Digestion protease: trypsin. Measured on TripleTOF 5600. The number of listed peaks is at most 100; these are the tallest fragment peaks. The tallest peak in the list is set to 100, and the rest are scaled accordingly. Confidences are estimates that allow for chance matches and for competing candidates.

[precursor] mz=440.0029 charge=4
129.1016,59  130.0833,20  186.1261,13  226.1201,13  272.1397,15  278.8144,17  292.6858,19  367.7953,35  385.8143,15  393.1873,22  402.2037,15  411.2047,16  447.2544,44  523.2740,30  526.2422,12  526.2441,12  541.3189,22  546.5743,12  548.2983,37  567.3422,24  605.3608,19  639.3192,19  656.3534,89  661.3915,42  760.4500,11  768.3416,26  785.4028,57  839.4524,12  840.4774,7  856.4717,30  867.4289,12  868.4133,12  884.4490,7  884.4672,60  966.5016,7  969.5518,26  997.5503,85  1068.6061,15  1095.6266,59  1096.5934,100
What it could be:
1. IRRDDEVIVLTGKDK 99%
Formula: C75H133N23O25
Source protein: Large ribosomal subunit protein uL24 (rplX, P60625)
Position in protein: 5-19
Species: Escherichia coli
Measured neutral mass: 1755.982 Da
Order taken from the database: I1-D4, G12-K15
Explained peaks: {"y1-H2O+": 129.1016, "int(GK)": 186.1261, "int(TGKD)": 402.2037, "y4+": 447.2544, "b4+": 541.3189, "y5+": 548.2983, "b10++": 605.3608, "b5-NH3+": 639.3192, "b5+": 656.3534, "y6+": 661.3915, "y7+": 760.4500, "b6+": 785.4028, "a7+": 856.4717, "b7-NH3+": 867.4289, "b7+": 884.4672, "a8+": 969.5518, "b8+": 997.5503, "b9+": 1096.5934}